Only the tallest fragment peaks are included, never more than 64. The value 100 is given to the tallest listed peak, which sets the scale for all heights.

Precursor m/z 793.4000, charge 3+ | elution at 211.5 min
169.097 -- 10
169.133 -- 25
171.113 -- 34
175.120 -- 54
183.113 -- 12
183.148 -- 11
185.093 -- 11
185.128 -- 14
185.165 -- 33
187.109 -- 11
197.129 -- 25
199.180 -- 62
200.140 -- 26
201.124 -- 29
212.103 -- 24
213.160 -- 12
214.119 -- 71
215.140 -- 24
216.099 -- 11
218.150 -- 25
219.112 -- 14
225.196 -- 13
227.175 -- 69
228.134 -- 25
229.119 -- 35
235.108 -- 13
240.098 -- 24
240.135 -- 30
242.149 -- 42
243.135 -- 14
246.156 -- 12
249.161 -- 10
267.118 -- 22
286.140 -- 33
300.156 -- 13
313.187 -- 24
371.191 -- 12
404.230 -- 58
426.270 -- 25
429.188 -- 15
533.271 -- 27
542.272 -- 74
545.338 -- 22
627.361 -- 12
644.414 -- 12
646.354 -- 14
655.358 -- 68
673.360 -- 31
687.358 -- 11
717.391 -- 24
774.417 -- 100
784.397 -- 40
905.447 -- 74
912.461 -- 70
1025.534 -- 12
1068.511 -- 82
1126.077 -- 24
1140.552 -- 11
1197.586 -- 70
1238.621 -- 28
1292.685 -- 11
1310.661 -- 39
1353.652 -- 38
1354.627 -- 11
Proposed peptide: HAGYIIEQLDGLYMGALEWAK, 99%
Calculated mass: 2377.1777 Da
Mass error: +0.2 ppm
Backbone bonds with an ion: 16 of 20
From protein: Phospholipase B-like (PLBD1, A0A674GAM3)
Residues: 159-179
Species: Taeniopygia guttata
Precursor neutral mass: 2377.178 Da
Order not fixed by the main ion series: H1-Y4, A20-K21
Ion assignments:
169.097 -- 10 "unassigned"
169.133 -- 25 "unassigned"
171.113 -- 34 "internal GL"
175.120 -- 54 "unassigned"
183.113 -- 12 "unassigned"
183.148 -- 11 "unassigned"
185.093 -- 11 "unassigned"
185.128 -- 14 "internal AL"
185.165 -- 33 "unassigned"
187.109 -- 11 "unassigned"
197.129 -- 25 "unassigned"
199.180 -- 62 "internal II-CO"
200.140 -- 26 "y2-H2O"
201.124 -- 29 "y2-NH3"
212.103 -- 24 "unassigned"
213.160 -- 12 "unassigned"
214.119 -- 71 "unassigned"
215.140 -- 24 "internal IE-CO"
216.099 -- 11 "unassigned"
218.150 -- 25 "y2"
219.112 -- 14 "unassigned"
225.196 -- 13 "unassigned"
227.175 -- 69 "internal II"
228.134 -- 25 "unassigned"
229.119 -- 35 "internal LD"
235.108 -- 13 "unassigned"
240.098 -- 24 "unassigned"
240.135 -- 30 "unassigned"
242.149 -- 42 "internal QL"
243.135 -- 14 "internal IE"
246.156 -- 12 "unassigned"
249.161 -- 10 "unassigned"
267.118 -- 22 "unassigned"
286.140 -- 33 "internal LDG"
300.156 -- 13 "unassigned"
313.187 -- 24 "unassigned"
371.191 -- 12 "internal IEQ"
404.230 -- 58 "y3"
426.270 -- 25 "unassigned"
429.188 -- 15 "b4"
533.271 -- 27 "y4"
542.272 -- 74 "b5"
545.338 -- 22 "unassigned"
627.361 -- 12 "a6"
644.414 -- 12 "unassigned"
646.354 -- 14 "y5"
655.358 -- 68 "b6"
673.360 -- 31 "unassigned"
687.358 -- 11 "unassigned"
717.391 -- 24 "y6"
774.417 -- 100 "y7"
784.397 -- 40 "b7"
905.447 -- 74 "y8"
912.461 -- 70 "b8"
1025.534 -- 12 "b9"
1068.511 -- 82 "y9"
1126.077 -- 24 "unassigned"
1140.552 -- 11 "b10"
1197.586 -- 70 "b11"
1238.621 -- 28 "y11"
1292.685 -- 11 "unassigned"
1310.661 -- 39 "b12"
1353.652 -- 38 "y12"
1354.627 -- 11 "unassigned"

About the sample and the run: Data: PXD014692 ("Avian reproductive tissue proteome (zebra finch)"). The material is from Taeniopygia guttata. The study characterises the germline-restricted chromosome (GRC) of the zebra finch and tests whether GRC-linked gene paralogs are translated. Testes from seven males and ovaries from two females were analysed by gel-fractionated shotgun proteomics, searching for peptides specific to GRC-linked versus autosomal paralogs. Experimental condition: run type: fraction series; extract: RIPA buffer protein extract, SDS-PAGE in-gel tryptic digest. Proteins were subjected to digestion with trypsin. Acquisition details: instrument Q Exactive, fragmentation HCD.